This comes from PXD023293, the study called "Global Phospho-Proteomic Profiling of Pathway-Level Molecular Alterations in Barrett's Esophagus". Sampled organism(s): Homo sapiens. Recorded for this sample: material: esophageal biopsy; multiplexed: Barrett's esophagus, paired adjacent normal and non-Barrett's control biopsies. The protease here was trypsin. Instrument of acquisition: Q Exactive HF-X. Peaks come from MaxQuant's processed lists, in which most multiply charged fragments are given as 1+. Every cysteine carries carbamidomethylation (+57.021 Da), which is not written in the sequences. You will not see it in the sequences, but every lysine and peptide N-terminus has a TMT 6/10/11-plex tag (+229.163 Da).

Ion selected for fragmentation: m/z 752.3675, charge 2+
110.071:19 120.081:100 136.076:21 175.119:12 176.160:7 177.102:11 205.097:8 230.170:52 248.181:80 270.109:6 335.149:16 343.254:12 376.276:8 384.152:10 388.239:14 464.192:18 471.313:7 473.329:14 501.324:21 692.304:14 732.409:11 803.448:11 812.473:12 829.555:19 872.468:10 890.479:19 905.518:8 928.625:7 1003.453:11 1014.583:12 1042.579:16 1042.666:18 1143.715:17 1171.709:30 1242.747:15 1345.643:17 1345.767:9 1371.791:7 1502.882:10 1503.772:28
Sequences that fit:
1. LQSSSASYGGGFGG (0.85)
Chemical formula: C62[13C]4H99N16[15N]O23
Calculated monoisotopic mass: 1502.7204 Da
Bonds covered: 5 of 13
Species: Homo sapiens
Measured neutral mass: 1502.720 Da
Cleavage: one end was not made by the enzyme
Residues the ladder does not order: Y8-G14
Assignments:
  343.254 b1+
  471.313 b2+
  732.409 b5+
  803.448 b6+
  890.479 b7+
  872.468 b7-H2O+
  120.081 imm(F)
  136.076 imm(Y)
  230.170 whole tag